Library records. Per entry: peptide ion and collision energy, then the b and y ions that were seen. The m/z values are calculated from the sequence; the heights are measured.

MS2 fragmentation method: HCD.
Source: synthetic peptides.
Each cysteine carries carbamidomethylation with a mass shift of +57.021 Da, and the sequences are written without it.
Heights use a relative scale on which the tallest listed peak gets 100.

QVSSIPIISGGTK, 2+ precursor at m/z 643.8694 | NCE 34
m=147.1128 h=10 "y1+"
m=228.1343 h=13 "b2+"
m=248.1605 h=2 "y2+"
m=305.1819 h=3 "y3+"
m=315.1663 h=5 "b3+"
m=338.2054 h=1 "y7++"
m=362.2034 h=8 "y4+"
m=386.7318 h=8 "y8++"
m=402.1983 h=2 "b4+"
m=449.2354 h=22 "y5+"
m=562.3195 h=16 "y6+"
m=675.4036 h=4 "y7+"
m=772.4564 h=100 "y8+"
m=885.5404 h=6 "y9+"
m=1059.6045 h=36 "y11+"
m=1158.6729 h=3 "y12+"

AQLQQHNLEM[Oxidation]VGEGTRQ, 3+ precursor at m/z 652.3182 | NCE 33
m=147.0764 h=5 "y1+"
m=200.1030 h=65 "b2+"
m=303.1775 h=4 "y2+"
m=313.1870 h=9 "b3+"
m=441.2456 h=3 "b4+"
m=447.2109 h=3 "y8++"
m=461.2467 h=40 "y4+"
m=467.2487 h=3 "b8++"
m=531.7700 h=6 "b9++"
m=590.2892 h=17 "y5+"
m=605.2877 h=4 "b10++"
m=647.3107 h=100 "y6+"
m=693.8251 h=9 "y12++"
m=746.3792 h=45 "y7+"
m=820.4060 h=11 "b7+"
m=878.4258 h=13 "y15++"
m=893.4146 h=17 "y8+"
m=933.4901 h=12 "b8+"
m=942.4551 h=4 "y16++"
m=1022.4572 h=9 "y9+"
m=1062.5327 h=10 "b9+"
m=1209.5681 h=4 "b10+"
m=1249.5841 h=7 "y11+"

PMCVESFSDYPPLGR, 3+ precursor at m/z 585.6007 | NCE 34
m=175.1190 h=9 "y1+"
m=221.6423 h=6 "y4++"
m=229.1005 h=5 "b2+"
m=232.1404 h=3 "y2+"
m=270.1686 h=35 "y5++"
m=345.2245 h=4 "y3+"
m=351.7003 h=1 "y6++"
m=389.1312 h=19 "b3+"
m=409.2138 h=1 "y7++"
m=442.2773 h=58 "y4+"
m=488.1996 h=11 "b4+"
m=539.3300 h=100 "y5+"
m=617.2422 h=13 "b5+"
m=634.3013 h=2 "y11++"
m=702.3933 h=21 "y6+"
m=704.2742 h=12 "b6+"
m=817.4203 h=8 "y7+"
m=851.3427 h=2 "b7+"
m=904.4523 h=8 "y8+"
m=1053.4016 h=11 "b9+"
m=1267.5953 h=1 "y11+"

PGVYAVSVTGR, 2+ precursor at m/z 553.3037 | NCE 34
m=155.0815 h=100 "b2+"
m=175.1190 h=87 "y1+"
m=254.1499 h=70 "b3+"
m=333.1881 h=5 "y3+"
m=417.2133 h=21 "b4+"
m=432.2565 h=5 "y4+"
m=488.2504 h=9 "b5+"
m=519.2885 h=47 "y5+"
m=587.3188 h=5 "b6+"
m=618.3569 h=31 "y6+"
m=689.3940 h=44 "y7+"
m=852.4574 h=40 "y8+"

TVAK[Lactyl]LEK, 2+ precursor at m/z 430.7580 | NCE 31
m=147.1128 h=8 "y1+"
m=201.1234 h=31 "b2+"
m=272.1605 h=16 "b3+"
m=276.1554 h=7 "y2+"
m=295.1814 h=1 "y4++"
m=330.7000 h=2 "y5++"
m=357.7053 h=1 "b6++"
m=380.2342 h=3 "y6++"
m=389.2395 h=14 "y3+"
m=472.2766 h=1 "b4+"
m=585.3607 h=1 "b5+"
m=589.3555 h=11 "y4+"
m=660.3926 h=100 "y5+"
m=714.4033 h=1 "b6+"
m=759.4611 h=8 "y6+"